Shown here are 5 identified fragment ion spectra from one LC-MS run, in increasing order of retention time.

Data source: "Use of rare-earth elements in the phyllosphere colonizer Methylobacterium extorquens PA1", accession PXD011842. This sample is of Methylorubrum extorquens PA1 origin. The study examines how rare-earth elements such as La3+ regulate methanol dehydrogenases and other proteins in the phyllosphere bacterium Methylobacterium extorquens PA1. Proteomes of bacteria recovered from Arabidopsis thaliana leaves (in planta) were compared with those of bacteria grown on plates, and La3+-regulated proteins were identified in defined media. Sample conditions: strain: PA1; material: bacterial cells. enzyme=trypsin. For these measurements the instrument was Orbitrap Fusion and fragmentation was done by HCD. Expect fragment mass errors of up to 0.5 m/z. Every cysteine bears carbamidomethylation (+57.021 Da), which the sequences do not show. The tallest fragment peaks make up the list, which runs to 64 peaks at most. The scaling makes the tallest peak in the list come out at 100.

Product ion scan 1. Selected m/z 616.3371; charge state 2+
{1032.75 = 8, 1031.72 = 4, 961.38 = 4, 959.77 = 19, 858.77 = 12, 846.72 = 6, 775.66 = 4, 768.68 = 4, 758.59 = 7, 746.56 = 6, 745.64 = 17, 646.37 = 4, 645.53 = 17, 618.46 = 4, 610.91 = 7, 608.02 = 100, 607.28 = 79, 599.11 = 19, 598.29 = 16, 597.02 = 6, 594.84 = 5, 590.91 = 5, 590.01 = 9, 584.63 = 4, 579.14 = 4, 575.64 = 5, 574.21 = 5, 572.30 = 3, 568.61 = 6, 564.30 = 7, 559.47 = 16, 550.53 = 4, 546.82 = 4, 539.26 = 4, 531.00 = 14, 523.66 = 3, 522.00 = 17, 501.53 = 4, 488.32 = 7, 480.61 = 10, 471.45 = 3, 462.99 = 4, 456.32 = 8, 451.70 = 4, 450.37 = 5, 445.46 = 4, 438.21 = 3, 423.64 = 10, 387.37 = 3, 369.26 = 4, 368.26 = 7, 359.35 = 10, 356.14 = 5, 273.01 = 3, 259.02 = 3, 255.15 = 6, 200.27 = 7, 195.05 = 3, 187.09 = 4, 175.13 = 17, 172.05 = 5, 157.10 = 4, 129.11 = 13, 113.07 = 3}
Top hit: NGTTLKEEALR (99%)
Modified residues: none; Precursor error: +2.3 ppm
Peak identities:
{1032.75 = 8 (?), 1031.72 = 4 (?), 961.38 = 4 (?), 959.77 = 19 (y8), 858.77 = 12 (y7), 846.72 = 6 (?), 775.66 = 4 (?), 768.68 = 4 (?), 758.59 = 7 (?), 746.56 = 6 (y6 M+1), 745.64 = 17 (y6), 646.37 = 4 (?), 645.53 = 17 (?), 618.46 = 4 (?), 610.91 = 7 (?), 608.02 = 100 (?), 607.28 = 79 (prec-H2O^2), 599.11 = 19 (?), 598.29 = 16 (b6-NH3), 597.02 = 6 (?), 594.84 = 5 (?), 590.91 = 5 (?), 590.01 = 9 (?), 584.63 = 4 (?), 579.14 = 4 (?), 575.64 = 5 (?), 574.21 = 5 (?), 572.30 = 3 (?), 568.61 = 6 (?), 564.30 = 7 (?), 559.47 = 16 (y10^2), 550.53 = 4 (?), 546.82 = 4 (?), 539.26 = 4 (?), 531.00 = 14 (y9^2), 523.66 = 3 (?), 522.00 = 17 (y9-H2O^2), 501.53 = 4 (?), 488.32 = 7 (y4), 480.61 = 10 (y8^2), 471.45 = 3 (?), 462.99 = 4 (?), 456.32 = 8 (?), 451.70 = 4 (?), 450.37 = 5 (?), 445.46 = 4 (?), 438.21 = 3 (?), 423.64 = 10 (?), 387.37 = 3 (?), 369.26 = 4 (?), 368.26 = 7 (?), 359.35 = 10 (y3), 356.14 = 5 (?), 273.01 = 3 (?), 259.02 = 3 (?), 255.15 = 6 (b3-H2O), 200.27 = 7 (?), 195.05 = 3 (?), 187.09 = 4 (?), 175.13 = 17 (y1), 172.05 = 5 (?), 157.10 = 4 (?), 129.11 = 13 (?), 113.07 = 3 (?)}

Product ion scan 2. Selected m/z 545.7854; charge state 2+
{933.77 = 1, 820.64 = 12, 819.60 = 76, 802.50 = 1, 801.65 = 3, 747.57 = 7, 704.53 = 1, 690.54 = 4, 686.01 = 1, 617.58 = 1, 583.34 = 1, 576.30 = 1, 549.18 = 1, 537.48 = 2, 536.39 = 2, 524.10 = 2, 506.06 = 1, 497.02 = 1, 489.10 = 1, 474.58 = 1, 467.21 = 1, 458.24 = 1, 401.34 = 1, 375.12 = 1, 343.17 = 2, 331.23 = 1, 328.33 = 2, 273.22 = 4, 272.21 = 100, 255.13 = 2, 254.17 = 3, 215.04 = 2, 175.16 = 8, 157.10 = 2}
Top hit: EGFLTRDPR (90%)
Modified residues: none; Precursor error: -0.4 ppm
Peak identities:
{933.77 = 1 (?), 820.64 = 12 (b7 M+1), 819.60 = 76 (b7), 802.50 = 1 (?), 801.65 = 3 (b7-H2O), 747.57 = 7 (?), 704.53 = 1 (?), 690.54 = 4 (?), 686.01 = 1 (?), 617.58 = 1 (?), 583.34 = 1 (?), 576.30 = 1 (?), 549.18 = 1 (?), 537.48 = 2 (?), 536.39 = 2 (?), 524.10 = 2 (?), 506.06 = 1 (?), 497.02 = 1 (?), 489.10 = 1 (?), 474.58 = 1 (?), 467.21 = 1 (?), 458.24 = 1 (?), 401.34 = 1 (?), 375.12 = 1 (?), 343.17 = 2 (?), 331.23 = 1 (?), 328.33 = 2 (?), 273.22 = 4 (?), 272.21 = 100 (y2), 255.13 = 2 (?), 254.17 = 3 (y2-H2O), 215.04 = 2 (?), 175.16 = 8 (y1), 157.10 = 2 (?)}

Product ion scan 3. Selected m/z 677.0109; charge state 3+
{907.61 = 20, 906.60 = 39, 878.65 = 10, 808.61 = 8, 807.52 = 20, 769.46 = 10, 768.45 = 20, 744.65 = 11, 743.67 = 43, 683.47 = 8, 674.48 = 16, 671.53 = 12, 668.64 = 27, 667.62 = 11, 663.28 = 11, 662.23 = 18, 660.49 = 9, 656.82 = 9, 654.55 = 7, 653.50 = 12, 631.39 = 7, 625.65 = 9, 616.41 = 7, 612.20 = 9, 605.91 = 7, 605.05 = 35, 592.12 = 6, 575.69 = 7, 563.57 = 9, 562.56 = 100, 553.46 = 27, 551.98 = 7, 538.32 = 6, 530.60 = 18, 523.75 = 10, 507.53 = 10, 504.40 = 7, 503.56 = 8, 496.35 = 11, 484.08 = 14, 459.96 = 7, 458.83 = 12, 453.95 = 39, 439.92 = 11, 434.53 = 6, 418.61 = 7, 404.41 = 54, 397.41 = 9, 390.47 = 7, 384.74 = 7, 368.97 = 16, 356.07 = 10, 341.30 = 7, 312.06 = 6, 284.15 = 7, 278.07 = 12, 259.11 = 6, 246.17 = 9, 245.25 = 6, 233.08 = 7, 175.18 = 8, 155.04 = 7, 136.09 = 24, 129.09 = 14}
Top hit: LHRSELAVPGSNPTFM[Oxidation]EK (90%)
Modified residues: oxidation on M16; Precursor error: +0.5 ppm
Peak identities:
{907.61 = 20 (b8 M+1), 906.60 = 39 (b8), 878.65 = 10 (?), 808.61 = 8 (b7 M+1), 807.52 = 20 (b7), 769.46 = 10 (?), 768.45 = 20 (y6 or y14^2), 744.65 = 11 (?), 743.67 = 43 (?), 683.47 = 8 (?), 674.48 = 16 (?), 671.53 = 12 (?), 668.64 = 27 (?), 667.62 = 11 (?), 663.28 = 11 (?), 662.23 = 18 (?), 660.49 = 9 (?), 656.82 = 9 (?), 654.55 = 7 (?), 653.50 = 12 (?), 631.39 = 7 (b12^2), 625.65 = 9 (?), 616.41 = 7 (?), 612.20 = 9 (y11^2), 605.91 = 7 (?), 605.05 = 35 (?), 592.12 = 6 (?), 575.69 = 7 (?), 563.57 = 9 (?), 562.56 = 100 (y10^2), 553.46 = 27 (?), 551.98 = 7 (?), 538.32 = 6 (?), 530.60 = 18 (?), 523.75 = 10 (?), 507.53 = 10 (?), 504.40 = 7 (?), 503.56 = 8 (?), 496.35 = 11 (?), 484.08 = 14 (?), 459.96 = 7 (?), 458.83 = 12 (?), 453.95 = 39 (b8^2 or b13^3), 439.92 = 11 (?), 434.53 = 6 (?), 418.61 = 7 (?), 404.41 = 54 (b7^2), 397.41 = 9 (?), 390.47 = 7 (?), 384.74 = 7 (y6^2), 368.97 = 16 (b6^2), 356.07 = 10 (?), 341.30 = 7 (?), 312.06 = 6 (?), 284.15 = 7 (?), 278.07 = 12 (?), 259.11 = 6 (y2-NH3), 246.17 = 9 (?), 245.25 = 6 (?), 233.08 = 7 (?), 175.18 = 8 (?), 155.04 = 7 (?), 136.09 = 24 (?), 129.09 = 14 (y1-H2O)}

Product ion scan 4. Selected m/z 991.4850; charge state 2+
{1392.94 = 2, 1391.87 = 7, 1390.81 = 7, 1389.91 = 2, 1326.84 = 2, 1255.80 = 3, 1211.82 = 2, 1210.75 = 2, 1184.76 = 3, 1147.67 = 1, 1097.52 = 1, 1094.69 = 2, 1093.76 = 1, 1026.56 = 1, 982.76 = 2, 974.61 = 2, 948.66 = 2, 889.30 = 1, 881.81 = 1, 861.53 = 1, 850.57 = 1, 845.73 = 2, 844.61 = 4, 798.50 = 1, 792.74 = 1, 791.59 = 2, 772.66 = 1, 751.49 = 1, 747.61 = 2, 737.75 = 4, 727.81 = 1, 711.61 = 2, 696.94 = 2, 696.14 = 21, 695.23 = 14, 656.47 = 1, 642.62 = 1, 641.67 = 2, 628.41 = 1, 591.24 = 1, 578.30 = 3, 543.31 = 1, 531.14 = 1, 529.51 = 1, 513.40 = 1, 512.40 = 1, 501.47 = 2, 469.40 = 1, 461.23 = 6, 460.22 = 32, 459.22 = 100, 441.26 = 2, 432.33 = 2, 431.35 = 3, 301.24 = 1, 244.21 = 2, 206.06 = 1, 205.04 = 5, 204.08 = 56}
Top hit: VALDEGAAASADTVAQAHER (90%)
Modified residues: none; Precursor error: +2.7 ppm
Peak identities:
{1392.94 = 2 (?), 1391.87 = 7 (?), 1390.81 = 7 (?), 1389.91 = 2 (?), 1326.84 = 2 (y13), 1255.80 = 3 (y12), 1211.82 = 2 (?), 1210.75 = 2 (?), 1184.76 = 3 (y11), 1147.67 = 1 (?), 1097.52 = 1 (?), 1094.69 = 2 (?), 1093.76 = 1 (?), 1026.56 = 1 (?), 982.76 = 2 (prec-H2O^2), 974.61 = 2 (?), 948.66 = 2 (?), 889.30 = 1 (?), 881.81 = 1 (?), 861.53 = 1 (?), 850.57 = 1 (?), 845.73 = 2 (?), 844.61 = 4 (?), 798.50 = 1 (?), 792.74 = 1 (?), 791.59 = 2 (?), 772.66 = 1 (?), 751.49 = 1 (?), 747.61 = 2 (?), 737.75 = 4 (?), 727.81 = 1 (?), 711.61 = 2 (y6), 696.94 = 2 (?), 696.14 = 21 (?), 695.23 = 14 (?), 656.47 = 1 (?), 642.62 = 1 (?), 641.67 = 2 (?), 628.41 = 1 (?), 591.24 = 1 (?), 578.30 = 3 (?), 543.31 = 1 (?), 531.14 = 1 (?), 529.51 = 1 (?), 513.40 = 1 (?), 512.40 = 1 (?), 501.47 = 2 (?), 469.40 = 1 (?), 461.23 = 6 (?), 460.22 = 32 (?), 459.22 = 100 (?), 441.26 = 2 (y3), 432.33 = 2 (?), 431.35 = 3 (?), 301.24 = 1 (?), 244.21 = 2 (?), 206.06 = 1 (?), 205.04 = 5 (?), 204.08 = 56 (?)}

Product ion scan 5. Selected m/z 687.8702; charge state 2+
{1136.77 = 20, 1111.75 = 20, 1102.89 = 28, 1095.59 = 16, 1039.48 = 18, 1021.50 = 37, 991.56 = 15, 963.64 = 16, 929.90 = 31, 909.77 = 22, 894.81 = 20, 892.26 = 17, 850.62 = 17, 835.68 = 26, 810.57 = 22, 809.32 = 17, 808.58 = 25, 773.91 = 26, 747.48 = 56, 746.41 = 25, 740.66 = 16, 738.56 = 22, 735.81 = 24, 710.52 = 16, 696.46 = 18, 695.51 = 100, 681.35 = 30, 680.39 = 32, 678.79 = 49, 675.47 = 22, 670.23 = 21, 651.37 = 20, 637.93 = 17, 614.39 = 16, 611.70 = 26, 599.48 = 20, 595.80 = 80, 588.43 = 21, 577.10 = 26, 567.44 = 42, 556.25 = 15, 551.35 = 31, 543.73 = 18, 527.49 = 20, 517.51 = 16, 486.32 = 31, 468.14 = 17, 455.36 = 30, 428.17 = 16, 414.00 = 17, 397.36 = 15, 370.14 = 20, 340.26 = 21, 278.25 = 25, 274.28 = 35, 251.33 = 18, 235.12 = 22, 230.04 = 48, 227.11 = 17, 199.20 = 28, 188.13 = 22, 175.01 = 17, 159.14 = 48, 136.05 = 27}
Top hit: CLVGHLPAPTPGR (90%)
Modified residues: only the fixed ones; Precursor error: +1.5 ppm
Peak identities:
{1136.77 = 20 (?), 1111.75 = 20 (?), 1102.89 = 28 (?), 1095.59 = 16 (?), 1039.48 = 18 (?), 1021.50 = 37 (?), 991.56 = 15 (?), 963.64 = 16 (?), 929.90 = 31 (?), 909.77 = 22 (?), 894.81 = 20 (?), 892.26 = 17 (?), 850.62 = 17 (?), 835.68 = 26 (?), 810.57 = 22 (?), 809.32 = 17 (?), 808.58 = 25 (y8), 773.91 = 26 (?), 747.48 = 56 (?), 746.41 = 25 (?), 740.66 = 16 (?), 738.56 = 22 (?), 735.81 = 24 (?), 710.52 = 16 (?), 696.46 = 18 (y7 M+1), 695.51 = 100 (y7), 681.35 = 30 (?), 680.39 = 32 (b6), 678.79 = 49 (prec-H2O^2), 675.47 = 22 (?), 670.23 = 21 (?), 651.37 = 20 (?), 637.93 = 17 (?), 614.39 = 16 (?), 611.70 = 26 (?), 599.48 = 20 (?), 595.80 = 80 (?), 588.43 = 21 (?), 577.10 = 26 (?), 567.44 = 42 (b5), 556.25 = 15 (?), 551.35 = 31 (y11^2), 543.73 = 18 (?), 527.49 = 20 (y5), 517.51 = 16 (?), 486.32 = 31 (?), 468.14 = 17 (?), 455.36 = 30 (?), 428.17 = 16 (?), 414.00 = 17 (?), 397.36 = 15 (?), 370.14 = 20 (?), 340.26 = 21 (?), 278.25 = 25 (?), 274.28 = 35 (b2), 251.33 = 18 (?), 235.12 = 22 (?), 230.04 = 48 (?), 227.11 = 17 (?), 199.20 = 28 (?), 188.13 = 22 (?), 175.01 = 17 (y1), 159.14 = 48 (?), 136.05 = 27 (?)}